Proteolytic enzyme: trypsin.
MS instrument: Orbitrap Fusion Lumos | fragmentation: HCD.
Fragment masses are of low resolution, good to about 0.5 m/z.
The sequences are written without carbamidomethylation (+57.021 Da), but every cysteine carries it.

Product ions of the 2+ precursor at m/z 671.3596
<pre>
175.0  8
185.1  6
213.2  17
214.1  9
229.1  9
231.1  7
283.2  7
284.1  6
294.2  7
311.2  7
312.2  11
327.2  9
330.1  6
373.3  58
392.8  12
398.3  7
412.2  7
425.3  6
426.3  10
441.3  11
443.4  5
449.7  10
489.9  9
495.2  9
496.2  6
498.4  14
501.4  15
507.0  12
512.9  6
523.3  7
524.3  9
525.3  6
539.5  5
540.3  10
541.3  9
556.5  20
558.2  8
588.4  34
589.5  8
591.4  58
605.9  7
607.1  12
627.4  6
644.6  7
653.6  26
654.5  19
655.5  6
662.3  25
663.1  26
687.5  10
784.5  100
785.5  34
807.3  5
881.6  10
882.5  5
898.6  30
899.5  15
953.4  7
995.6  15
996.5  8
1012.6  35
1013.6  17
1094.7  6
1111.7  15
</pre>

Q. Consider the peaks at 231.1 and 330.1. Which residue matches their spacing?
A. The step is 99.0; valine (V) has residue mass 99.1 and matches it.

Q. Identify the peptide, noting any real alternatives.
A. ETVNNPVSKPTR
Confidence: 99%
Alternative assignments: none

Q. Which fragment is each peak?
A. y1 175.0, b2-H2O 213.2, b2 231.1, b3-H2O 312.2, b3 330.1, y3 373.3, y7^2 392.8, b4-H2O 426.3, y8^2 449.7, y4 501.4, y9^2 507.0, b5-H2O 540.3, y10^2 556.5, b5 558.2, y5 588.4, y5 iso1 589.5, y11^2 607.1, a6 627.4, prec-H2O^2 662.3, y6 687.5, y7 784.5, y7 iso1 785.5, y8-NH3 881.6, y8-NH3 iso1 882.5, y8 898.6, y8 iso1 899.5, y9-NH3 995.6, y9-NH3 iso1 996.5, y9 1012.6, y9 iso1 1013.6, y10-NH3 1094.7, y10 1111.7

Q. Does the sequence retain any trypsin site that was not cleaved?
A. Count: 0.

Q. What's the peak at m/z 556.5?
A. m/z 556.5 is identified as y10^2, representing the last 10 residues (VNNPVSKPTR), charge 2+.

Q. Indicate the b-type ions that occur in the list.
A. b2, b3 and b5.